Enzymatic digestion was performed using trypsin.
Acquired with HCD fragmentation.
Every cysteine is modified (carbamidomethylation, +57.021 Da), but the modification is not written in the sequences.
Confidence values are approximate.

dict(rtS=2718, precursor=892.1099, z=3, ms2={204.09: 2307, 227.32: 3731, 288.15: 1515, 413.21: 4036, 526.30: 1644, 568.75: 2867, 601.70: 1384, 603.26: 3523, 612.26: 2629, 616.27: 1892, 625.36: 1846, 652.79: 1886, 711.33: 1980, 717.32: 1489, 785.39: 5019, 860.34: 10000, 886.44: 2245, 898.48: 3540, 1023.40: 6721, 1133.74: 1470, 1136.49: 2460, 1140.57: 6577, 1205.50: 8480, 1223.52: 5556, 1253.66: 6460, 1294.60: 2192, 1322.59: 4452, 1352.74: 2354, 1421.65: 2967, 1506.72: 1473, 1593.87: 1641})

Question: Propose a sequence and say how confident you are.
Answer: RMPCAEDYLSVVLNQLCVLHEK, firm, 99%

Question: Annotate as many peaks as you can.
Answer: {"b2": 288.15, "y3": 413.21, "y4": 526.30, "b9++": 568.75, "b10-H2O++": 603.26, "b10++": 612.26, "b5": 616.27, "y5": 625.36, "b11-H2O++": 652.79, "b12++": 711.33, "y6": 785.39, "b7": 860.34, "parent-NH3+++": 886.44, "y7": 898.48, "b8": 1023.40, "b9": 1136.49, "y9": 1140.57, "b10-H2O": 1205.50, "b10": 1223.52, "y10": 1253.66, "a11": 1294.60, "b11": 1322.59, "y11": 1352.74, "b12": 1421.65}

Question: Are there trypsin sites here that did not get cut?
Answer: Cleavage did not occur after R1; the total is 1.

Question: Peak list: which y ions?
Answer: y3, y4, y5, y6, y7, y9, y10 and y11.